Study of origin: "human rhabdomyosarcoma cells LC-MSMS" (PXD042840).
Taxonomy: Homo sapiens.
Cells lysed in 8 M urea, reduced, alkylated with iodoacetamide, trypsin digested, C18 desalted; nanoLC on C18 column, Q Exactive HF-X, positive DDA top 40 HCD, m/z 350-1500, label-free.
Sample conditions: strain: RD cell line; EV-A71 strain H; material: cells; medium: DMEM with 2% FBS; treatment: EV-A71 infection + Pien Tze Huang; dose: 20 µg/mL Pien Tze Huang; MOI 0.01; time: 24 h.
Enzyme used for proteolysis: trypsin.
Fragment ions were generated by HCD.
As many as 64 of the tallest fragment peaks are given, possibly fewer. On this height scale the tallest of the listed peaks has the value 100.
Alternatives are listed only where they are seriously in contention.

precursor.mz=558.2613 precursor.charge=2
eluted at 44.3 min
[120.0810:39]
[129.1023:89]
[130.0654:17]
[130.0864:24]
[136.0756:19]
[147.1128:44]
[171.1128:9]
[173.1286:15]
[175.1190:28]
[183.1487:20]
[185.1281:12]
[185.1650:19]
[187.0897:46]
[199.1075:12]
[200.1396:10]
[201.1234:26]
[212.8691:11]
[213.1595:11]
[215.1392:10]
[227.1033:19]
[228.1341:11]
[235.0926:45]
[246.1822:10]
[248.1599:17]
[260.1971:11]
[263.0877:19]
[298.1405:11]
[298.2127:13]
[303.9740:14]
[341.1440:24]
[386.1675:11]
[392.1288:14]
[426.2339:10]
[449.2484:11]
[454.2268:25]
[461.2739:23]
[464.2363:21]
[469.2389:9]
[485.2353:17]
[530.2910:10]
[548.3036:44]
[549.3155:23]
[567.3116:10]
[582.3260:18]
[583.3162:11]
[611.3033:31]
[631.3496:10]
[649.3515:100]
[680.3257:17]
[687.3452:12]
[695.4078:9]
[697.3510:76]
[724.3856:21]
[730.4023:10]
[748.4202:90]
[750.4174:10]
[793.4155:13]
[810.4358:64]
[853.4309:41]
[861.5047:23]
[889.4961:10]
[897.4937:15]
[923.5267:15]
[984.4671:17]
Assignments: 147.1128 y1 +K | 248.1599 y2 +T | 464.2363 y4 +SE | 611.3033 y5 +F | 724.3856 y6 +I | 853.4309 y7 +E | 984.4671 y8 +M | 263.0877 b2 +MM | 392.1288 b3 +E | 129.1023 y1-18 | 130.0864 y1-17 | 235.0926 a2 | 120.0810 imm. F
ID: MMEIFSETK (99%)
Modified residues: none | Chemical formula: C48H78N10O16S2 | Share of listed intensity explained: 28% | Cleavages seen: 7 of 8 | Source protein: Meiotic nuclear division protein 1 homolog (MND1, Q9BWT6) | Position in protein: 16-24 | Protein's organism: Homo sapiens | Measured neutral mass: 1114.508 Da